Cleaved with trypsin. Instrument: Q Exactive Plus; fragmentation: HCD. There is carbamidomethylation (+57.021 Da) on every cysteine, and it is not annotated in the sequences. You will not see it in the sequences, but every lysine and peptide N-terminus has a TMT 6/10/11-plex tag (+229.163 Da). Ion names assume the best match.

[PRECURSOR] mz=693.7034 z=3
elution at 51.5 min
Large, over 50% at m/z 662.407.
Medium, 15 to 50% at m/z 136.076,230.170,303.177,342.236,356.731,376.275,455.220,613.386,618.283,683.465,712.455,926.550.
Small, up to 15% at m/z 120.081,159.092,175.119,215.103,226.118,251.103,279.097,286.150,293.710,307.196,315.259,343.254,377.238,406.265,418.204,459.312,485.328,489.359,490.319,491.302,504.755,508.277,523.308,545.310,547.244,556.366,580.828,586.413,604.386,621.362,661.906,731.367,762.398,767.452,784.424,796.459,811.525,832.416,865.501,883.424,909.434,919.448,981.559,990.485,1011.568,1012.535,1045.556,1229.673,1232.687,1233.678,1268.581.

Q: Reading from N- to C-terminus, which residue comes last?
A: R, arginine.

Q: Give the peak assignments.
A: {"immonium Y": 136.08, "b5": 613.39, "y2": 303.18, "b6": 712.46, "b8": 926.55, "whole tag": 230.17, "y5": 618.28, "y8": 919.45, "y6": 731.37, "y9": 990.49, "y7": 832.42, "y1": 175.12, "b11-H2O": 1229.67, "y4": 547.24, "b4": 556.37, "b7": 811.53, "b3": 485.33, "y3": 418.20, "y11": 1268.58, "y2-NH3": 286.15}

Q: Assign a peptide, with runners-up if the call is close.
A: AALAGVVDYASTLAEDQR 0.99
Another precursor seems to contribute: FMIYLDK [z=2] - y1 376.28, y2 491.30, b2 508.28, y3 604.39, b3 621.36, y4 767.45, b4 784.42, y6 1011.57, b6 1012.54